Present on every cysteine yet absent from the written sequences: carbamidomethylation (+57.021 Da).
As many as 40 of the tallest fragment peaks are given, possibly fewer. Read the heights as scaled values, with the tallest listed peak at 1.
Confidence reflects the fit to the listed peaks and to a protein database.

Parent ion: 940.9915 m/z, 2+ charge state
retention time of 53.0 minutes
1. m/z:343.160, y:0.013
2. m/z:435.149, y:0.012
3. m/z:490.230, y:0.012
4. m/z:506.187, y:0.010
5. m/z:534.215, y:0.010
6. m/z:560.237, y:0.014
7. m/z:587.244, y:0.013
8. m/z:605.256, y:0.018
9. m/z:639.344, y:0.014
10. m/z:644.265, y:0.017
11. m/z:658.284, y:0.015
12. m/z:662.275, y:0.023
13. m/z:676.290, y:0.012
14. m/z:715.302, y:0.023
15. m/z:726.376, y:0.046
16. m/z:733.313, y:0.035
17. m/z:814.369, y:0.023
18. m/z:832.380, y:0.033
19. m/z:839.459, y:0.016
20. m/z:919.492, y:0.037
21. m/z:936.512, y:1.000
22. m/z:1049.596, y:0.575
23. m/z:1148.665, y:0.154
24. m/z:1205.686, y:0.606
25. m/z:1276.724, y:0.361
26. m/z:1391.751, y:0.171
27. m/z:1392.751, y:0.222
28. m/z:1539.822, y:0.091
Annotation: y5 = 639.344, y6 = 726.376, y7 = 839.459, y8 = 936.512, y9 = 1049.596, y10 = 1148.665, y11 = 1205.686, y12 = 1276.724, y13 = 1391.751, b4 = 343.160, b5 = 490.230, b6 = 605.256, b7 = 676.290, b8 = 733.313, b9 = 832.380, y8-NH3 = 919.492, b6-H2O = 587.244, b7-H2O = 658.284, b8-H2O = 715.302, b9-H2O = 814.369, int(GDFD) = 435.149, y13 iso1 = 1392.751
Best match: AVGDFDAGVIPISYTTVR
P(correct): 99%
Mods: none | Molecular formula: C85H133N21O27 | Calculated mass: 1879.9680 Da | Matched intensity: 95% | Bonds covered: 10 of 17 | Species: Clavibacter nebraskensis | Observed mass: 1879.968 Da

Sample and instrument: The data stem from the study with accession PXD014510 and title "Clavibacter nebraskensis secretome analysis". The sample is from Clavibacter nebraskensis NCPPB 2581. Conditions of this sample: material: bacterial secretome; strain: DOAB232 (weakly aggressive); medium: tomato xylem sap (non-host). Proteolysis was carried out with trypsin. Mass spectrometer: Q Exactive.